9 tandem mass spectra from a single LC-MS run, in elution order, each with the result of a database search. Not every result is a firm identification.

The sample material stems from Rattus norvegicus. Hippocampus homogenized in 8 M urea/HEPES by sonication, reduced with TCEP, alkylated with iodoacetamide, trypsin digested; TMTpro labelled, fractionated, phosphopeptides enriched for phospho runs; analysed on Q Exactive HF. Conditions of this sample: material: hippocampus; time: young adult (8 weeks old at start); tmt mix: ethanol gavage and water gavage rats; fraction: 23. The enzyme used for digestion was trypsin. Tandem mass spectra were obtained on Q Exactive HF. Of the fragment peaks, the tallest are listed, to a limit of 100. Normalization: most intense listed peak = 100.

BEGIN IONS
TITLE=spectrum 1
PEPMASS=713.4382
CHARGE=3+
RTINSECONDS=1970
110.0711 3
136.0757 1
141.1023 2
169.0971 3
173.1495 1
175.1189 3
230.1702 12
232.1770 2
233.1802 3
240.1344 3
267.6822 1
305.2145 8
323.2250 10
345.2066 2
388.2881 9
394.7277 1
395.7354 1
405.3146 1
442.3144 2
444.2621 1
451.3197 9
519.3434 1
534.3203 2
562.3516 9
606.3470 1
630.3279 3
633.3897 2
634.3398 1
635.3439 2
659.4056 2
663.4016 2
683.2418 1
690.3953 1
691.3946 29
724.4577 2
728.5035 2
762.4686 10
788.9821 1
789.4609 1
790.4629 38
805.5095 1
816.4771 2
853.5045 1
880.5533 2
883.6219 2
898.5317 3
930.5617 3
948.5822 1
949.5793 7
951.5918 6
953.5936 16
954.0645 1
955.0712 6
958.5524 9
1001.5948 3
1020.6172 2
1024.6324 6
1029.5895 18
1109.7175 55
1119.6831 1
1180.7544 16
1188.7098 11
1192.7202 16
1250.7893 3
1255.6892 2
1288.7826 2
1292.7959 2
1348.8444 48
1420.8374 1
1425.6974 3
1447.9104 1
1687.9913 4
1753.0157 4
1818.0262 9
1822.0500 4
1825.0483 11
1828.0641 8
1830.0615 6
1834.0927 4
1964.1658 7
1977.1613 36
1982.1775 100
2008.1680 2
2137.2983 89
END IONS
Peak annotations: 451.3197 [y1 +K[TMTpro]] | 883.6219 [y2 +K[TMTpro]] | 442.3144 [y2++] | 1109.7175 [y4 +PE] | 1180.7544 [y5 +A] | 1348.8444 [y7 +PA] | 1447.9104 [y8 +V] | 724.4577 [y8++] | 788.9821 [y9++ +E] | 853.5045 [y10++ +E] | 562.3516 [b2 +K[TMTpro]E] | 691.3946 [b3 +E] | 790.4629 [b4 +V] | 395.7354 [b4++] | 444.2621 [b5++ +P] | 958.5524 [b6 +A] | 1029.5895 [b7 +A] | 1255.6892 [b9 +PE] | 1687.9913 [b10 +K[TMTpro]] | 405.3146 [a1] | 663.4016 [a3] | 762.4686 [a4] | 930.5617 [a6] | 1001.5948 [a7] | 240.1344 [int. PAA] | 659.4056 [int. PEK[TMTpro]] | 898.5317 [int. PAAPEK[TMTpro]] | 305.2145 [intact tag]
Suggested sequence: K[TMTpro]EEVPAAPEK[TMTpro]K[TMTpro]
Match confidence: 0.90
Next best: [TMTpro]-KEEVPAAPEK[TMTpro]K[TMTpro] (confidence 0.10)
Neutral mass: 2137.293 Da
Order not shown by the fragments: P8-E9

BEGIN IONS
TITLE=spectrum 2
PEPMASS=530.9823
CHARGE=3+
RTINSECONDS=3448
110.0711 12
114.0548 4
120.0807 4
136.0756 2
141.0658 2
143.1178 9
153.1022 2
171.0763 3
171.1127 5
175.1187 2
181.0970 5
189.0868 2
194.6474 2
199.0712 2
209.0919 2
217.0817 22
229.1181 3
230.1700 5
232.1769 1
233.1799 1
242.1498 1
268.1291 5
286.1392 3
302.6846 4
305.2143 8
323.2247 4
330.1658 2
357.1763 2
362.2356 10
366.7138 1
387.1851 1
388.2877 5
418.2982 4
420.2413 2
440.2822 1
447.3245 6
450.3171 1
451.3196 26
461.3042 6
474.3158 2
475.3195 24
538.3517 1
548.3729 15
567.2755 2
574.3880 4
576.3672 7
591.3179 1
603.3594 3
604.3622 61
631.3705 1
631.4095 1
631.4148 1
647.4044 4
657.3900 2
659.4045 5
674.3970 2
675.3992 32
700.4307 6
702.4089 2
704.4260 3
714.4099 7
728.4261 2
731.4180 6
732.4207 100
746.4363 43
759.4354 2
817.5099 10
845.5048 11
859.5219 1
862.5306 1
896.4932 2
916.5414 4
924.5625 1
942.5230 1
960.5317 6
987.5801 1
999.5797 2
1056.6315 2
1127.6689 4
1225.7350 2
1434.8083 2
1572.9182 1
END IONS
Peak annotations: 451.3196 [y1 +K[TMTpro]] | 548.3729 [y2 +P] | 631.4095 [y3 +T[Dehydrated]] | 746.4363 [y4 +D] | 859.5219 [y5 +L] | 916.5414 [y6 +G] | 987.5801 [y7 +A] | 362.2356 [b1 +[TMTpro]-G] | 475.3195 [b2 +L] | 604.3622 [b3 +E] | 675.3992 [b4 +A] | 732.4207 [b5 +G] | 845.5048 [b6 +L] | 960.5317 [b7 +D] | 728.4261 [y4-H2O] | 657.3900 [b4-H2O] | 714.4099 [b5-H2O] | 942.5230 [b7-H2O] | 447.3245 [a2] | 576.3672 [a3] | 647.4044 [a4] | 704.4260 [a5] | 817.5099 [a6] | 143.1178 [int. GL-CO] | 153.1022 [int. T[Dehydrated]P-CO] | 171.0763 [int. DT[Dehydrated]-CO] | 171.1127 [int. GL] | 181.0970 [int. T[Dehydrated]P] | 199.0712 [int. DT[Dehydrated]] | 229.1181 [int. LD] | 242.1498 [int. AGL] | 286.1392 [int. GLD] | 357.1763 [int. AGLD] | 305.2143 [intact tag]
Suggested sequence: [TMTpro]-GLEAGLDT[Dehydrated]PK[TMTpro]
Match confidence: 0.85
Neutral mass: 1589.925 Da
Order not shown by the fragments: none

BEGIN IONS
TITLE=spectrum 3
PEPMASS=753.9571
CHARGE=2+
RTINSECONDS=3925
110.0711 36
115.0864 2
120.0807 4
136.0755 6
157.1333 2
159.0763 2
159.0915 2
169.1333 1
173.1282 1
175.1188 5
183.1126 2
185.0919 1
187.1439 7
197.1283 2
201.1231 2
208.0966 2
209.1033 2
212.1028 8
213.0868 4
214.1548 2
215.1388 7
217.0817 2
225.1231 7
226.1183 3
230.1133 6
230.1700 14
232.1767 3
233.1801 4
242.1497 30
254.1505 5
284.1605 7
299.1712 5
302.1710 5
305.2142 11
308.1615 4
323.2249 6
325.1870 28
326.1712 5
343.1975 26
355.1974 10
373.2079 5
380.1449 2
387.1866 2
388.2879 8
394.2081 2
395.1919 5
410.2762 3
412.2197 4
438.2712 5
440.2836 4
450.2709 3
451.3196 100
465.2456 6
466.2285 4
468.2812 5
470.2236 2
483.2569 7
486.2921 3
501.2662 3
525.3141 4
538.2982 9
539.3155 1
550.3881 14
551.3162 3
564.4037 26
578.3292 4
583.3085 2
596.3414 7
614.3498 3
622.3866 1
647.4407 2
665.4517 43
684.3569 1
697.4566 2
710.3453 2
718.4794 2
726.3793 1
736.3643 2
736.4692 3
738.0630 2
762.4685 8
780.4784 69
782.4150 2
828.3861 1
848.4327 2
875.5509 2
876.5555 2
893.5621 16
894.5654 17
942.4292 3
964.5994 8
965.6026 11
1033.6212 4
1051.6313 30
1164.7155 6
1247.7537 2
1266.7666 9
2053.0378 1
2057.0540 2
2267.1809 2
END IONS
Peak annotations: 451.3196 [y1 +K[TMTpro]] | 564.4037 [y2 +I] | 665.4517 [y3 +T] | 780.4784 [y4 +D] | 893.5621 [y5 +I] | 964.5994 [y6 +A] | 1051.6313 [y7 +S] | 1164.7155 [y8 +L] | 242.1497 [b2 +IQ] | 343.1975 [b3 +T] | 614.3498 [b6 +LSA] | 647.4407 [y3-H2O] | 762.4685 [y4-H2O] | 875.5509 [y5-H2O] | 1033.6212 [y7-H2O] | 1247.7537 [y9-H2O] | 225.1231 [b2-NH3] | 325.1870 [b3-H2O] | 326.1712 [b3-NH3] | 438.2712 [b4-H2O] | 596.3414 [b6-H2O] | 214.1548 [a2] | 159.0763 [int. SA] | 173.1282 [int. LS-CO] | 183.1126 [int. LS-H2O] | 187.1439 [int. TL-CO] | 197.1283 [int. TL-H2O] | 201.1231 [int. LS] | 212.1028 [int. QT-H2O] | 215.1388 [int. TL] | 217.0817 [int. DT] | 230.1133 [int. QT] | 284.1605 [int. TLS-H2O] | 302.1710 [int. TLS] | 373.2079 [int. TLSA] | 387.1866 [int. SAID] | 305.2142 [intact tag] | 876.5555 [y5-H2O M+1] | 894.5654 [y5 M+1]
Suggested sequence: IQTLSAIDTIK[TMTpro]
Match confidence: 0.99
Neutral mass: 1505.900 Da
Order not shown by the fragments: I1-Q2

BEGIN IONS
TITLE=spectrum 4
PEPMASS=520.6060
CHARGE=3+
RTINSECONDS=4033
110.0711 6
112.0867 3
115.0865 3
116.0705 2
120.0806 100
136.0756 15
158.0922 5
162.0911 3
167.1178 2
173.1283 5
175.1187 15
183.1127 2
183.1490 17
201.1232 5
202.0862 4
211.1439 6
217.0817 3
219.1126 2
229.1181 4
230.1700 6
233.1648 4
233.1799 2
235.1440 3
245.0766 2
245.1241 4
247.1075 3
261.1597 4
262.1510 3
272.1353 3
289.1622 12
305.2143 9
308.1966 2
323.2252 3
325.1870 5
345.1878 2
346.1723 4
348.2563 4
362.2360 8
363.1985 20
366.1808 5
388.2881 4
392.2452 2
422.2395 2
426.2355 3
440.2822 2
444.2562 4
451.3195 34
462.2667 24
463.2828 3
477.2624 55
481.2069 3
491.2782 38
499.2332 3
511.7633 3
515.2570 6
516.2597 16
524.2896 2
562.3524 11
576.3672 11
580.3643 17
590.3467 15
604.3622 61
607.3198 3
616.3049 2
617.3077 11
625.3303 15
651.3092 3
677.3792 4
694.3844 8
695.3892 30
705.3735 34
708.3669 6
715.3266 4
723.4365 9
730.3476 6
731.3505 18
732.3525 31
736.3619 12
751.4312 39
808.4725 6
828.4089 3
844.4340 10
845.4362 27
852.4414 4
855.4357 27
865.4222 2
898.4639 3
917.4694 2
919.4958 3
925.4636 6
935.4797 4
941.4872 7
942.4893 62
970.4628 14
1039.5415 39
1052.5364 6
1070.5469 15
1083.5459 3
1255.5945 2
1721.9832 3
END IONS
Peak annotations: 175.1187 [y1 +R] | 262.1510 [y2 +S] | 363.1985 [y3 +T] | 462.2667 [y4 +V] | 625.3303 [y5 +Y] | 708.3669 [y6 +T[Dehydrated]] | 855.4357 [y7 +F] | 970.4628 [y8 +D] | 1083.5459 [y9 +L] | 362.2360 [b1 +[TMTpro]-G] | 477.2624 [b2 +D] | 590.3467 [b3 +L] | 705.3735 [b4 +D] | 852.4414 [b5 +F] | 935.4797 [b6 +T[Dehydrated]] | 158.0922 [y1-NH3] | 245.1241 [y2-NH3] | 345.1878 [y3-H2O] | 346.1723 [y3-NH3] | 444.2562 [y4-H2O] | 607.3198 [y5-H2O] | 917.4694 [b6-H2O] | 562.3524 [a3] | 677.3792 [a4] | 112.0867 [imm R-NH3] | 120.0806 [imm F] | 136.0756 [imm Y] | 305.2143 [intact tag]
Suggested sequence: [TMTpro]-GDLDFT[Dehydrated]YVTSR
Match confidence: 0.90
Neutral mass: 1558.796 Da
Order not shown by the fragments: none

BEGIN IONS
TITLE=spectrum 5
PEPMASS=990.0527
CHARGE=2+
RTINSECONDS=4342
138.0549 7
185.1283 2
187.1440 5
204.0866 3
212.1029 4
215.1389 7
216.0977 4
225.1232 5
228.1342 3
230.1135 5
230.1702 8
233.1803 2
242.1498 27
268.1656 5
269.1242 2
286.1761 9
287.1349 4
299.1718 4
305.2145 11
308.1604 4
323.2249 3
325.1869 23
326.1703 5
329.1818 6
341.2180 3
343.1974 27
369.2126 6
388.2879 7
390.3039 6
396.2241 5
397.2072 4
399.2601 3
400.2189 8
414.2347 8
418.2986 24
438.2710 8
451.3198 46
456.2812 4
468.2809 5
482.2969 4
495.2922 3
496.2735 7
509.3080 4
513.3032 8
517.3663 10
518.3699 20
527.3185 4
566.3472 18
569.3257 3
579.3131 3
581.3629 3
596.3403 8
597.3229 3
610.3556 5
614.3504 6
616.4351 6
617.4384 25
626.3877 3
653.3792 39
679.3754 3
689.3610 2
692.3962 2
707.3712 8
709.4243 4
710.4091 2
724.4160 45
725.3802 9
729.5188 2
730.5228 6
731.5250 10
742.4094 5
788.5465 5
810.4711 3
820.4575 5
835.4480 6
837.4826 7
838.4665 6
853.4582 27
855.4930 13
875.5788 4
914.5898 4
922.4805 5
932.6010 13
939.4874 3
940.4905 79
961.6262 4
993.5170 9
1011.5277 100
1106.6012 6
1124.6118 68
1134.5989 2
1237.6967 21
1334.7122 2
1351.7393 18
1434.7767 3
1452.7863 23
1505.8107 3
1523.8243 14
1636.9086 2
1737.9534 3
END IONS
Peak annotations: 451.3198 [y1 +K[TMTpro]] | 566.3472 [y2 +D] | 653.3792 [y3 +S] | 724.4160 [y4 +A] | 853.4582 [y5 +E] | 940.4905 [y6 +S] | 1011.5277 [y7 +A] | 1124.6118 [y8 +L] | 1237.6967 [y9 +L] | 1351.7393 [y10 +N] | 1452.7863 [y11 +T] | 1523.8243 [y12 +A] | 1636.9086 [y13 +L] | 1737.9534 [y14 +T] | 242.1498 [b2 +LQ] | 343.1974 [b3 +T] | 456.2812 [b4 +L] | 527.3185 [b5 +A] | 742.4094 [b7 +TN] | 855.4930 [b8 +L] | 835.4480 [y5-H2O] | 922.4805 [y6-H2O] | 993.5170 [y7-H2O] | 1106.6012 [y8-H2O] | 1334.7122 [y10-NH3] | 1434.7767 [y11-H2O] | 1505.8107 [y12-H2O] | 225.1232 [b2-NH3] | 325.1869 [b3-H2O] | 326.1703 [b3-NH3] | 438.2710 [b4-H2O] | 509.3080 [b5-H2O] | 610.3556 [b6-H2O] | 725.3802 [b7-NH3] | 837.4826 [b8-H2O] | 838.4665 [b8-NH3] | 185.1283 [int. LA] | 187.1440 [int. TL-CO] | 212.1029 [int. QT-H2O] | 215.1389 [int. TL] | 216.0977 [int. TN] | 228.1342 [int. NL] | 230.1135 [int. QT] | 268.1656 [int. TLA-H2O] | 269.1242 [int. ATN-H2O] | 286.1761 [int. TLA] | 287.1349 [int. ATN] | 329.1818 [int. TNL] | 341.2180 [int. NLL] | 400.2189 [int. LATN] | 414.2347 [int. QTLA] | 305.2145 [intact tag]
Suggested sequence: LQTLATNLLASEASDK[TMTpro]
Match confidence: 0.99
Neutral mass: 1978.091 Da
Order not shown by the fragments: L1-Q2

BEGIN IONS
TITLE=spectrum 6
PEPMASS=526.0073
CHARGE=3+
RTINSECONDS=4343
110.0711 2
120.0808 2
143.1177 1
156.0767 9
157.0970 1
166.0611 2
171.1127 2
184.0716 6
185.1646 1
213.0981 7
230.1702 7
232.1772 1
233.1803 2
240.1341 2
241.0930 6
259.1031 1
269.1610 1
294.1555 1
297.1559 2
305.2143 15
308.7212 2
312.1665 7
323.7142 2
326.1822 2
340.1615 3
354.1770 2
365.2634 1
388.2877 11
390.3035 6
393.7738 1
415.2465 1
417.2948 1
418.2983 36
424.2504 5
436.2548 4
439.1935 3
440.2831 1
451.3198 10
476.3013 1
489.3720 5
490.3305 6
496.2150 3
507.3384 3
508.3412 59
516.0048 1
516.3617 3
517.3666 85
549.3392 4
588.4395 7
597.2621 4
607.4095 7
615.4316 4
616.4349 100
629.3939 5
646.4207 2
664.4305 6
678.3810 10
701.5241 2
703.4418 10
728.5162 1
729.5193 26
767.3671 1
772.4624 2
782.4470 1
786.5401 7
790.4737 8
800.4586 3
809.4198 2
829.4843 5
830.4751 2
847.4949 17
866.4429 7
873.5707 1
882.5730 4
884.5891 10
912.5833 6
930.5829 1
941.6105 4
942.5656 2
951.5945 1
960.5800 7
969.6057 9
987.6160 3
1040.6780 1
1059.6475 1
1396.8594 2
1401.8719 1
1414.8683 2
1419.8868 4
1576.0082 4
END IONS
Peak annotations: no assignments
Suggested sequence: unknown
Neutral mass: 1575.000 Da

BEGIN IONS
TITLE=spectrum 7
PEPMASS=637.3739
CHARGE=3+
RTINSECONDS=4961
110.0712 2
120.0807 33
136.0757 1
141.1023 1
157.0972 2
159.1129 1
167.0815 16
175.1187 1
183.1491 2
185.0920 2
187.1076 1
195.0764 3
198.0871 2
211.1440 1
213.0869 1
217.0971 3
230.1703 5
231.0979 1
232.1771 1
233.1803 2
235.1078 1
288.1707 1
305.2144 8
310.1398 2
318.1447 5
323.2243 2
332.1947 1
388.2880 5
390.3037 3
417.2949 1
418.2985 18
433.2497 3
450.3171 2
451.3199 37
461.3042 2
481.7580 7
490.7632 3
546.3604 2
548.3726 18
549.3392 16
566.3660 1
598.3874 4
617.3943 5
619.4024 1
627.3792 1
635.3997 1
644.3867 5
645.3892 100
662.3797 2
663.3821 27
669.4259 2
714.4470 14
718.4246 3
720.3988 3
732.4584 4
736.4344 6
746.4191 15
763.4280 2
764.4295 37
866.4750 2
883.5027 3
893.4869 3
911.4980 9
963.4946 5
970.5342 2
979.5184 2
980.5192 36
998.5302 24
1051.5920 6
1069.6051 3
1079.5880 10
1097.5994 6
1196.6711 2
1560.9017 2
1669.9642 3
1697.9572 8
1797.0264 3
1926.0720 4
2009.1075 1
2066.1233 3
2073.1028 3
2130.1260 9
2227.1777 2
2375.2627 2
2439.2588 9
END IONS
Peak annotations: no assignments
Suggested sequence: not identified
Neutral mass: 1909.100 Da

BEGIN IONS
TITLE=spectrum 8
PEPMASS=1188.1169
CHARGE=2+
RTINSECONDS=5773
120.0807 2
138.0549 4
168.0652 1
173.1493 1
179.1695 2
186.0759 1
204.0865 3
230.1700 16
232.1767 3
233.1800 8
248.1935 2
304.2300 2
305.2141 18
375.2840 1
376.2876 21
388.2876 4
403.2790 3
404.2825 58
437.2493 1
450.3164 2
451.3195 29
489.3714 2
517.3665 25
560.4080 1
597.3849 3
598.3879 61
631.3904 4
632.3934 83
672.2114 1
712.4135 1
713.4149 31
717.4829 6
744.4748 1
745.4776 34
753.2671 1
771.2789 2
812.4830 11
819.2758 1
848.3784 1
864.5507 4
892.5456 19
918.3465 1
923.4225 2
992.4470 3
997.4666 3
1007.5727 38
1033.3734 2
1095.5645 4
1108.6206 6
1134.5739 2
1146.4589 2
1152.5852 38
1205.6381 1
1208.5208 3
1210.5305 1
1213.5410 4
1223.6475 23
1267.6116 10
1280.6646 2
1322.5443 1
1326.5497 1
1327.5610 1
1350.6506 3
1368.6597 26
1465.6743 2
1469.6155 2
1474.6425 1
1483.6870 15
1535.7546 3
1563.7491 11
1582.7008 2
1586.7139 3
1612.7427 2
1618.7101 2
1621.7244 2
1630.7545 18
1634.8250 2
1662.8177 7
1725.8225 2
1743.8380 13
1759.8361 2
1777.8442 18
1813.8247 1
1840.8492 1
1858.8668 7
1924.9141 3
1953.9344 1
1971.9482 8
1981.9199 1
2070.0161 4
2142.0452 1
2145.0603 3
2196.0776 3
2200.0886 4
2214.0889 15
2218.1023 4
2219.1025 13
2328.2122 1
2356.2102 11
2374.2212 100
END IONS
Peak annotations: 451.3195 [y1 +K[TMTpro]] | 598.3879 [y2 +F] | 713.4149 [y3 +D] | 812.4830 [y4 +V] | 1095.5645 [y7 +N[Ammonia-loss]GE] | 1152.5852 [y8 +G] | 1267.6116 [y9 +D] | 1368.6597 [y10 +T] | 1483.6870 [y11 +D] | 1630.7545 [y12 +F] | 1743.8380 [y13 +I] | 1858.8668 [y14 +D] | 1971.9482 [y15 +I] | 404.2825 [b1 +[TMTpro]-V] | 517.3665 [b2 +I] | 632.3934 [b3 +D] | 745.4776 [b4 +I] | 892.5456 [b5 +F] | 1007.5727 [b6 +D] | 1108.6206 [b7 +T] | 1223.6475 [b8 +D] | 1280.6646 [b9 +G] | 1563.7491 [b12 +N[Ammonia-loss]GE] | 1662.8177 [b13 +V] | 1777.8442 [b14 +D] | 1924.9141 [b15 +F] | 1134.5739 [y8-H2O] | 1350.6506 [y10-H2O] | 1465.6743 [y11-H2O] | 1612.7427 [y12-H2O] | 1725.8225 [y13-H2O] | 1840.8492 [y14-H2O] | 1953.9344 [y15-H2O] | 1205.6381 [b8-H2O] | 1759.8361 [b14-H2O] | 376.2876 [a1] | 489.3714 [a2] | 717.4829 [a4] | 864.5507 [a5] | 1535.7546 [a12] | 1634.8250 [a13] | 120.0807 [imm F] | 305.2141 [intact tag]
Suggested sequence: [TMTpro]-VIDIFDTDGN[Ammonia-loss]GEVDFK[TMTpro]
Match confidence: 0.70
Neutral mass: 2374.219 Da

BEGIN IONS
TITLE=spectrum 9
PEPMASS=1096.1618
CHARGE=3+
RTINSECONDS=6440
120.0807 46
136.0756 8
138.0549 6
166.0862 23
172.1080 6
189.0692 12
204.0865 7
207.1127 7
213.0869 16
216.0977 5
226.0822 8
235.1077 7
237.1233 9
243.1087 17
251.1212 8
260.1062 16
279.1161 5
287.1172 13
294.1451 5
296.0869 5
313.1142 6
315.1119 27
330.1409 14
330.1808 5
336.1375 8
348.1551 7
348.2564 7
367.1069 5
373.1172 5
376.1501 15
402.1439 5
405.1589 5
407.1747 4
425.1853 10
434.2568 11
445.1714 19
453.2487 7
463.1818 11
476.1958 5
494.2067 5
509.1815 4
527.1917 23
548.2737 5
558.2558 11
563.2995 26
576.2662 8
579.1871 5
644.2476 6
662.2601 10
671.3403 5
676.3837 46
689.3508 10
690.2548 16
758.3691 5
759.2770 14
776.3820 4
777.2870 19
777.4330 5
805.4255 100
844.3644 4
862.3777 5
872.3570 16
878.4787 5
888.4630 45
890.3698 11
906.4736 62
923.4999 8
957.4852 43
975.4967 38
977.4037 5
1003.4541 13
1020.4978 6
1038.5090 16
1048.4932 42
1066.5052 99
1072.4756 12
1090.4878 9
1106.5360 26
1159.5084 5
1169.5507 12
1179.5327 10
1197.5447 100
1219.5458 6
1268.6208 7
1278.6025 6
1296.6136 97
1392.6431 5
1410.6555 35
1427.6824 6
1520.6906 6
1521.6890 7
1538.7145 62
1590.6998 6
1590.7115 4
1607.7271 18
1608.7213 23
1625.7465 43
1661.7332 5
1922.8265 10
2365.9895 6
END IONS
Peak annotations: 166.0862 [y1 +F] | 237.1233 [y2 +A] | 294.1451 [y3 +G] | 425.1853 [y4 +M] | 1661.7332 [y15] | 434.2568 [b1 +[TMTpro]-E] | 563.2995 [b2 +E] | 676.3837 [b3 +L] | 805.4255 [b4 +E] | 906.4736 [b5 +T] | 1066.5052 [b6 +C[Carbamidomethyl]] | 1197.5447 [b7 +M] | 1296.6136 [b8 +V] | 1410.6555 [b9 +N] | 1538.7145 [b10 +Q] | 1625.7465 [b11 +S] | 407.1747 [y4-H2O] | 888.4630 [b5-H2O] | 1048.4932 [b6-H2O] | 1179.5327 [b7-H2O] | 1278.6025 [b8-H2O] | 1392.6431 [b9-H2O] | 1520.6906 [b10-H2O] | 1521.6890 [b10-NH3] | 1607.7271 [b11-H2O] | 1608.7213 [b11-NH3] | 1922.8265 [b14-NH3] | 777.4330 [a4] | 878.4787 [a5] | 1038.5090 [a6] | 1169.5507 [a7] | 1268.6208 [a8] | 1090.4878 [p-NH3+++] | 189.0692 [int. MG] | 207.1127 [int. SF-CO] | 213.0869 [int. PD] | 216.0977 [int. QS] | 235.1077 [int. SF] | 243.1087 [int. NQ] | 251.1212 [int. FM-CO] | 260.1062 [int. MGA] | 279.1161 [int. FM] | 315.1119 [int. PGC[Carbamidomethyl]] | 330.1409 [int. NQS] | 336.1375 [int. FMG] | 373.1172 [int. C[Carbamidomethyl]PD] | 376.1501 [int. PDY] | 402.1439 [int. SPGC[Carbamidomethyl]] | 463.1818 [int. PDYS] | 527.1917 [int. PGC[Carbamidomethyl]PD] | 576.2662 [int. PDYSI] | 689.3508 [int. PDYSIL] | 690.2548 [int. PGC[Carbamidomethyl]PDY] | 120.0807 [imm F] | 136.0756 [imm Y]
Suggested sequence: [TMTpro]-EELETC[Carbamidomethyl]MVNQSPGC[Carbamidomethyl]PDYSILSFMGAF
Match confidence: 0.99
Neutral mass: 3285.464 Da
Order not shown by the fragments: P12-F22